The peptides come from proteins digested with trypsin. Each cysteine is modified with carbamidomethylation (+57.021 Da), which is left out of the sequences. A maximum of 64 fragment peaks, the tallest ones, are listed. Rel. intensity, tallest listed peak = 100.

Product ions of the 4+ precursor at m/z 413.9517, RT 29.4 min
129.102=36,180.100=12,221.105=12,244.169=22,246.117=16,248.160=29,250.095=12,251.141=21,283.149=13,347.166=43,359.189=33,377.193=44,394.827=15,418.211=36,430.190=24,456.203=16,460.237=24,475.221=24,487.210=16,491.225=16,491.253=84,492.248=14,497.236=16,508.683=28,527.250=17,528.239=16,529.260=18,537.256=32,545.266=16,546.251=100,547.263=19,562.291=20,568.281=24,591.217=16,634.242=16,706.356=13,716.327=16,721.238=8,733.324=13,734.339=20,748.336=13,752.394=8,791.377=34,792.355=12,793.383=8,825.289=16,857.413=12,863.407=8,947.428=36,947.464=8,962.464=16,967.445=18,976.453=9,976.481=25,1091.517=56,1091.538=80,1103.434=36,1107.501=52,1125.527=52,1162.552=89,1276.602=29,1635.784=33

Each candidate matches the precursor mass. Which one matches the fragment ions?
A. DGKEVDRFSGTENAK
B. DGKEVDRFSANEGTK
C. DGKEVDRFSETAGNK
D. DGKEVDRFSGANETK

The answer is D, DGKEVDRFSGANETK. Ion types: b and y; matched: 6 for A, 4 for B, 3 for C and 10 for D.

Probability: 99%
Fragment assignments:
  248.160 y2+
  491.253 y4+
  562.291 y5+
  430.190 b4+
  529.260 b5+
  947.464 b8+
  1091.517 b10+
  546.251 b10++
  1162.552 b11+
  1276.602 b12+
  129.102 y1-H2O+
  359.189 y3-H2O+
  180.100 y3-H2O++
  545.266 y5-NH3+
  1107.501 y10-NH3+
  537.256 b10-H2O++